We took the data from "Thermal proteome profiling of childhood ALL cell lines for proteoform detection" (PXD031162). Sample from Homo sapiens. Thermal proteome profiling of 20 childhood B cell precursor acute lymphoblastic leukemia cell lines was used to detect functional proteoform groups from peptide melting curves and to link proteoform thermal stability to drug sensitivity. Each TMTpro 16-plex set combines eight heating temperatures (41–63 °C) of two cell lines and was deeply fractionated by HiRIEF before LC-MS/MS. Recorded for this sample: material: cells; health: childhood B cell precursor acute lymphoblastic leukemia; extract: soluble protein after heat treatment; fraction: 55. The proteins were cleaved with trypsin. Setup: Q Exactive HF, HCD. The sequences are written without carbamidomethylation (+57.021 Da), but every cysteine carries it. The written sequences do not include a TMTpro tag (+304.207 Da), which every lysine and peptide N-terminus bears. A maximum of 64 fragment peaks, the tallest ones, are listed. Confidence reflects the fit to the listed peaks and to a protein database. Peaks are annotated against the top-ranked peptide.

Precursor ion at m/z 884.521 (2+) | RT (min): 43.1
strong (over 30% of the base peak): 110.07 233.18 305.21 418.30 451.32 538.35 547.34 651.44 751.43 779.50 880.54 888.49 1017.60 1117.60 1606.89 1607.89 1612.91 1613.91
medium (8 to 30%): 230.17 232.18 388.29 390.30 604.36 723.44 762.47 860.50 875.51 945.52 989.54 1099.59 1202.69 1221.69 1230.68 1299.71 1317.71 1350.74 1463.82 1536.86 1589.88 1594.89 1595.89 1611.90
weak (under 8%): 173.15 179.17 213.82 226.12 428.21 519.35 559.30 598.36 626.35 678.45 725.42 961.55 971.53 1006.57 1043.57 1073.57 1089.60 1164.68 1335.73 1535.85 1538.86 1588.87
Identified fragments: 110.07 imm. H, 305.21 tag ion, 390.30 a1, 418.30 b1, 451.32 y1, 519.35 a2, 538.35 y2, 547.34 b2, 559.30 b7^2, 604.36 b3, 651.44 y3, 723.44 a4, 751.43 b4, 762.47 y4-17, 779.50 y4, 860.50 a5, 875.51 precursor-18^2, 880.54 y5, 888.49 b5, 961.55 a6, 971.53 b6-18, 989.54 b6, 1017.60 y6, 1089.60 a7, 1099.59 b7-18, 1117.60 b7, 1164.68 y7, 1202.69 a8, 1221.69 y8, 1230.68 b8, 1299.71 b9-18, 1317.71 b9, 1350.74 y9
Assignment: LEGFHTQISK
Certainty: 0.99
Monoisotopic mass: 1767.0176 Da
Bonds covered: 9 of 9
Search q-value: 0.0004
Measured neutral mass: 1767.027 Da